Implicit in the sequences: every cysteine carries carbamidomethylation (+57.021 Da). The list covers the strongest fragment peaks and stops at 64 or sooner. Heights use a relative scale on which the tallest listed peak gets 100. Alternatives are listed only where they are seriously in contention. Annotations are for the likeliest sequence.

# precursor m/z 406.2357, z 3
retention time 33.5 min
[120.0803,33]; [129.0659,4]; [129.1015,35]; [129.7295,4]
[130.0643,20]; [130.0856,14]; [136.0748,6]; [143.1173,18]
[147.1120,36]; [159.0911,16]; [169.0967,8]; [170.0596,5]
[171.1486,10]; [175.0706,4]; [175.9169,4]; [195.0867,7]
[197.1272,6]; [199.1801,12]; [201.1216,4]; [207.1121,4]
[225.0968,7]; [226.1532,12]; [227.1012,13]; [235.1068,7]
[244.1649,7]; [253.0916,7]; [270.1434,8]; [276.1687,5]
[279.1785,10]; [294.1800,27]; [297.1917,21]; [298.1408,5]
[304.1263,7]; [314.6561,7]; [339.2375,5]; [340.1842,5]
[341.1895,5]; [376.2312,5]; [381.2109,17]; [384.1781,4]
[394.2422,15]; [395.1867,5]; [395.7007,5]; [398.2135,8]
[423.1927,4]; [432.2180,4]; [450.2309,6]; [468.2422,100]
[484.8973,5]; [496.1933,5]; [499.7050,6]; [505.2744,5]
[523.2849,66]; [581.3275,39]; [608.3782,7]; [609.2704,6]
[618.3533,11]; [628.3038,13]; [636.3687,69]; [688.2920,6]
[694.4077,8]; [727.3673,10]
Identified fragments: 468.24 -> y4; 636.37 -> b6; 523.28 -> b5; 581.33 -> y5; 147.11 -> y1; 129.10 -> y1-H2O; 120.08 -> immonium F; 294.18 -> y2; 297.19 -> b3; 381.21 -> y3; 394.24 -> b4; 130.09 -> y1-NH3; 227.10 -> PE internal; 226.15 -> b2; 618.35 -> b6-H2O; 279.18 -> b3-H2O; 169.10 -> PA internal; 694.41 -> y6; 235.11 -> SF internal; 450.23 -> y4-H2O; 376.23 -> b4-H2O; 340.18 -> PEL internal; 505.27 -> b5-H2O; 276.17 -> y2-H2O; 298.14 -> APE internal; 175.07 -> SS internal; 201.12 -> IS internal; 207.11 -> SF-CO internal
Proposed peptide: KPAPELISSFK
Estimated probability: 0.99
Modified residues: none
Elemental formula: C57H93N13O16
Calculated monoisotopic mass: 1215.6863 Da
Precursor mass error: -0.9 ppm
Backbone bonds with an ion: 9 of 10
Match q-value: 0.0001
Source protein: AP-3 complex subunit beta (apb-3, O45718)
Location: 560-570

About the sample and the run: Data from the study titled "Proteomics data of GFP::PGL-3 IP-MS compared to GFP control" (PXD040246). Sample origin: Caenorhabditis elegans. Recorded for this sample: material: embryos; treatment: heat stress (26 °C); extract: GFP-Trap immunoprecipitation. The proteins underwent trypsin digestion. Spectra were acquired by HCD fragmentation; the instrument was Orbitrap Exploris 480.